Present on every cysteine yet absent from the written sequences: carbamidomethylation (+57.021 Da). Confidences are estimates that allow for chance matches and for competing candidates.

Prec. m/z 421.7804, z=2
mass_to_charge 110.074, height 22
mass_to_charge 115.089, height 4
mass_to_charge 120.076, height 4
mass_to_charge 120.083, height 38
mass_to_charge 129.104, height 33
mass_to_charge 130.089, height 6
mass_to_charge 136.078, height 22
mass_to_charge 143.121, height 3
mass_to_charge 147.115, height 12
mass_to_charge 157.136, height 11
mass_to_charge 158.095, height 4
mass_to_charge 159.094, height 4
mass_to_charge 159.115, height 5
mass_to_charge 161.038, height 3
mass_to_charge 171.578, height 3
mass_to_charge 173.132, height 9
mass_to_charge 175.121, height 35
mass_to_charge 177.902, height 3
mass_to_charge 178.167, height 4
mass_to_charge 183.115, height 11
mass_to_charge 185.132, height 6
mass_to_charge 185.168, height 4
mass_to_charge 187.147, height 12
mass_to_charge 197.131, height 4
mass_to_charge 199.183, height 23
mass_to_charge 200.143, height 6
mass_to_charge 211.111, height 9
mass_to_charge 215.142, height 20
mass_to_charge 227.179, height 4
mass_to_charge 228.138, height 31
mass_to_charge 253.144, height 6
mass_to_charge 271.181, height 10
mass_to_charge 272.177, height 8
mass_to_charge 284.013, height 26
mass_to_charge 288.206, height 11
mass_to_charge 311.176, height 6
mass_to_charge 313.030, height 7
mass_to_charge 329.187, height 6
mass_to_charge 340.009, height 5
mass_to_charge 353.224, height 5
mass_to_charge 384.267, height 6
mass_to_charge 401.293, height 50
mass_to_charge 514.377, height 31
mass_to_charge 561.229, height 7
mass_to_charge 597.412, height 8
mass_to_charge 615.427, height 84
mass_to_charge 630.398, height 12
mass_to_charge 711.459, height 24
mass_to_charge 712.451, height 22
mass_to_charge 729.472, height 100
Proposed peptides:
  INTLILR, moderate, 80%
  LNTLILR, very low, 20%
Observed mass: 841.546 Da
Fragment ions, taking the likeliest candidate: {"158.095": "y1-NH3", "175.121": "y1", "187.147": "internal TL-CO", "197.131": "internal TL-H2O", "199.183": "internal LI-CO", "200.143": "a2", "211.111": "b2-NH3", "215.142": "internal TL", "227.179": "internal LI", "228.138": "b2", "271.181": "y2-NH3", "288.206": "y2", "311.176": "b3-H2O", "329.187": "b3", "384.267": "y3-NH3", "401.293": "y3", "514.377": "y4", "597.412": "y5-H2O", "615.427": "y5", "711.459": "y6-H2O", "712.451": "y6-NH3", "729.472": "y6"}

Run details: The sample is from Homo sapiens. Enzymatic digestion was performed using trypsin. The method of fragmentation was HCD.